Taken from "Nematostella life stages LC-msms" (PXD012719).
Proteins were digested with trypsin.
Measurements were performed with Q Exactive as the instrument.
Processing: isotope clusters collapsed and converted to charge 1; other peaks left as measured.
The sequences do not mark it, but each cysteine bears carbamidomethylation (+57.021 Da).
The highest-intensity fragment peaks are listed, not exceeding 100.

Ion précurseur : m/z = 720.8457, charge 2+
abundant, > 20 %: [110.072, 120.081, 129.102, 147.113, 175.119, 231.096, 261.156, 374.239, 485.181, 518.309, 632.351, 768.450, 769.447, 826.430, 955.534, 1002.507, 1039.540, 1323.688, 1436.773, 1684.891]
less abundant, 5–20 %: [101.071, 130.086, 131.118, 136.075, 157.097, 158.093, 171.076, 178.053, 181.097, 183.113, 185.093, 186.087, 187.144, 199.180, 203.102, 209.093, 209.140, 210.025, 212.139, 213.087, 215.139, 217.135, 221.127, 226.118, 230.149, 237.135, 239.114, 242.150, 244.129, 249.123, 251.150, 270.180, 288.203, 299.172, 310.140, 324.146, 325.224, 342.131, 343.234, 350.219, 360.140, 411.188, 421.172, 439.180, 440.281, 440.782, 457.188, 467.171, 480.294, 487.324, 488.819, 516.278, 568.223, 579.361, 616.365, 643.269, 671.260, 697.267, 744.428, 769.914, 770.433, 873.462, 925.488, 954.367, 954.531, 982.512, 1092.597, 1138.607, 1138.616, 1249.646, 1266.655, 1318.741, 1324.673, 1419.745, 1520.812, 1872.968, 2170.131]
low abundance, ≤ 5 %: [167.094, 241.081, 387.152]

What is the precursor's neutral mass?
1439.677 Da = 2 × (m/z − 1.00728).

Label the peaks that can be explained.
Imm-Q = 101.071, y1-H2O+ = 129.102, y1-NH3+ = 130.086, y1+ = 147.113, a2+ = 181.097, b2+ = 209.093, y2-NH3+ = 244.129, y2+ = 261.156, b3+ = 310.140, y3+ = 374.239, a4+ = 411.188, b4-H2O+ = 421.172, b4+ = 439.180, y4+ = 487.324, b5+ = 568.223, y5+ = 616.365, b6+ = 697.267, y6+ = 744.428, y7+ = 873.462, b8+ = 954.367, y8+ = 1002.507

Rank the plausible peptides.
(-17.03)-QPTEEEQEILNK (firm)